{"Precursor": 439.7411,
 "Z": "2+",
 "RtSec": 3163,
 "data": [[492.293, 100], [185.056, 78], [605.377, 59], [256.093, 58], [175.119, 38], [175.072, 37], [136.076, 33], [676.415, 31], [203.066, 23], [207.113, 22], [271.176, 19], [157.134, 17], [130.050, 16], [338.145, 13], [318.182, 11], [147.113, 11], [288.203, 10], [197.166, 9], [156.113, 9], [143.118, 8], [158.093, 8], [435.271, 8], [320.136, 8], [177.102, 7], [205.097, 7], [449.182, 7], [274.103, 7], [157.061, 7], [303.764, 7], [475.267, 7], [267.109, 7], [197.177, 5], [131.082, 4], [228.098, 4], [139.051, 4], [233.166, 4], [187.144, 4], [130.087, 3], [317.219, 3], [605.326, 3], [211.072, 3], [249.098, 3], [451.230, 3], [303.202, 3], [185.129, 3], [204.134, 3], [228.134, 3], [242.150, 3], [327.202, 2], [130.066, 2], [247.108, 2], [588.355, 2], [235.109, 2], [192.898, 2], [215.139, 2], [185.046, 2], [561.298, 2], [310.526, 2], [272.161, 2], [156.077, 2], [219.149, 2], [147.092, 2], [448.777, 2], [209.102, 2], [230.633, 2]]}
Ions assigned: int AL-CO at 157.134, y1-NH3 at 158.093, a2 at 175.072, y1 at 175.119, int GF-CO at 177.102, b2-H2O at 185.056, int AL at 185.129, b2 at 203.066, int GF at 205.097, int ALG at 242.150, b3-H2O at 256.093, y2-NH3 at 271.176, int SAL at 272.161, b3 at 274.103, y2 at 288.203, int LGF at 318.182, y3 at 435.271, y4-NH3 at 475.267, y4 at 492.293, y5-NH3 at 588.355, y5 at 605.377, y6 at 676.415
Sequence: DSALGFLR, secure, 99%
Mods: none; Chemical formula: C39H63N11O12; Explained intensity: 69%; Stretches of unproven order: D1-S2

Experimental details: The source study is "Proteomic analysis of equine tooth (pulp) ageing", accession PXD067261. Species of origin: Equus caballus. Proteins were cut into peptides with trypsin. Data were collected on Q Exactive HF.